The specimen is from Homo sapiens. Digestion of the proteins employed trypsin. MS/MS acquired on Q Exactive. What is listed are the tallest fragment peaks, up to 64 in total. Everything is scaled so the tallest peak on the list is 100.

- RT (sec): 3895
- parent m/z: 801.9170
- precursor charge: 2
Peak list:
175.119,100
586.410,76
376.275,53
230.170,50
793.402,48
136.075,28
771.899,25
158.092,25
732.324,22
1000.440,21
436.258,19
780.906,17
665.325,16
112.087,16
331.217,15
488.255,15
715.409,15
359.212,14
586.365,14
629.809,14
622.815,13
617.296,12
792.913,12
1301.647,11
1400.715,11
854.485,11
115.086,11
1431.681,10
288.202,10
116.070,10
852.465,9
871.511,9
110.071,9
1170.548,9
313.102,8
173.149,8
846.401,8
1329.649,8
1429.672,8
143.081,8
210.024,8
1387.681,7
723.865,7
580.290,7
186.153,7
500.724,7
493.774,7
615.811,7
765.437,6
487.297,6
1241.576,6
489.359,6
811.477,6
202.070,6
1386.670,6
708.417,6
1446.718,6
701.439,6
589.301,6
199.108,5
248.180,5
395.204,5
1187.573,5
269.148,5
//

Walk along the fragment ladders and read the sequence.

The precursor m/z of 801.9170 at charge 2+ translates to a neutral mass of 1601.819 Da.

y series | from C-terminus | start H2O + H+ (19.018):
y1 175.119: +156.101 = R
y? 487.297: +312.178 = an unassigned stretch
y? 586.365: +99.068 = V
y? 715.409: +129.044 = E
y? 871.511: +156.102 = R
The gap from the last y ion to the whole peptide (MH+) is 731.32, which corresponds to an unassigned stretch

b ladder from the N-terminus, baseline proton = 1.007:
b1 359.212: +358.205 = E with the terminal +229.16
b2 488.255: +129.043 = E
b3 617.296: +129.041 = E
b4 732.324: +115.028 = D
b? 1187.573: +455.249 = an unassigned stretch
b? 1329.649: +142.076 = maybe A + A
Delta (MH+ - H2O - last b): 255.17 = a mass that would fit R + V

From b 1187.573, y 487.297 and the neutral mass: 71.04 = A
From b 1329.649, y 175.119 and the neutral mass: 99.07 = V

Partial sequence: [+229.1629]-EEEDREVA{142.076}VR.

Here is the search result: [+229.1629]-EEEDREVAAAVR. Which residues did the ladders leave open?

142.076 = AA (calculated 142.074)
Calculated mass 1601.821 Da; observed 1601.819 Da.

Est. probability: 99%
Fragment ions: Imm-R-NH3 = 112.087, int. AA-CO = 115.086, int. AA = 143.081, y1-NH3 = 158.092, y1 = 175.119, tag ion = 230.170, a1 = 331.217, b1 = 359.212, y8²⁺ = 436.258, y5 = 487.297, b2 = 488.255, y9²⁺ = 493.774, b6-NH3²⁺ = 500.724, y6 = 586.365, a3 = 589.301, b3 = 617.296, y11²⁺ = 622.815, b9²⁺ = 629.809, b10²⁺ = 665.325, y7 = 715.409, b4 = 732.324, p-H2O²⁺ = 792.913, p-NH3²⁺ = 793.402, y8-NH3 = 854.485, y8 = 871.511, b6-NH3 = 1000.440, b8-NH3 = 1170.548, b8 = 1187.573, b9-NH3 = 1241.576, a10 = 1301.647, b10 = 1329.649